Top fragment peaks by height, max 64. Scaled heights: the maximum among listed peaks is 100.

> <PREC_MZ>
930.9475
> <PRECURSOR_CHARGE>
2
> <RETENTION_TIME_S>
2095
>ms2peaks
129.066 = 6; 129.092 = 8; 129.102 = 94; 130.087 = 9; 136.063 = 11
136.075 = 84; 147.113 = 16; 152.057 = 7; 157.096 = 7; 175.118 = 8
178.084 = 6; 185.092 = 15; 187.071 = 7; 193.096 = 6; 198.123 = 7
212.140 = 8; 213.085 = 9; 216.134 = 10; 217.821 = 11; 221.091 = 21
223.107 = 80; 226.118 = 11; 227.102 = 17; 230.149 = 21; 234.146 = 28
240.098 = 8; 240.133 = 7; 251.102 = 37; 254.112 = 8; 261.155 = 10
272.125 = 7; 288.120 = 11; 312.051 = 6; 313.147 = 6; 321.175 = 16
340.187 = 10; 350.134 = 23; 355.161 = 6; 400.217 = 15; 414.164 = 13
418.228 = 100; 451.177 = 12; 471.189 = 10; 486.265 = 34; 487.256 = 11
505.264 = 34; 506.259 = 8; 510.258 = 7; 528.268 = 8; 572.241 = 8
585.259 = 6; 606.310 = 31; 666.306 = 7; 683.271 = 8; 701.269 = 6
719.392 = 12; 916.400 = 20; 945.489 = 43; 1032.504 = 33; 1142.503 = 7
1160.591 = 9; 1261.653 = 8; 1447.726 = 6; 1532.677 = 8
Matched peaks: 147.113 [y1+ +K], 234.146 [y2+ +S], 321.175 [y3+ +S], 418.228 [y4+ +P], 505.264 [y5+ +S], 606.310 [y6+ +T], 1032.504 [y10+], 1261.653 [y12+ +TK], 1447.726 [y14+ +GE], 251.102 [b2+ +SY], 414.164 [b3+ +Y], 471.189 [b4+ +G], 701.269 [b6+ +ET], 129.102 [y1-H2O+], 130.087 [y1-NH3+], 216.134 [y2-H2O+], 400.217 [y4-H2O+], 487.256 [y5-H2O+], 683.271 [b6-H2O+], 223.107 [a2+], 157.096 [SP-CO internal], 185.092 [SP internal], 187.071 [GE internal], 193.096 [YG-CO internal], 212.140 [TK-H2O internal], 221.091 [YG internal], 227.102 [PE internal], 230.149 [TK internal], 254.112 [SPS-H2O internal], 272.125 [SPS internal], 288.120 [GET internal], 350.134 [YGE internal], 136.075 [imm. Y]
Ranking:
#1 SYYGETKTPEVTSPSSK (confidence 99%)
PTMs: none | Molecular formula: C81H125N19O31 | Calculated monoisotopic mass: 1859.8789 Da | Intensity explained: 71% | Measured neutral mass: 1859.880 Da | Order taken from the database: S1-Y2, T8-V11

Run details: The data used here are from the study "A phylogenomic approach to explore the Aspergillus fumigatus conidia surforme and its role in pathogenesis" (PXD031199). Recorded for this sample: material: conidial surface peptides (trypsin shaving); medium: potato dextrose agar. The digest was prepared with trypsin. Measurements were performed with Q Exactive HF as the instrument.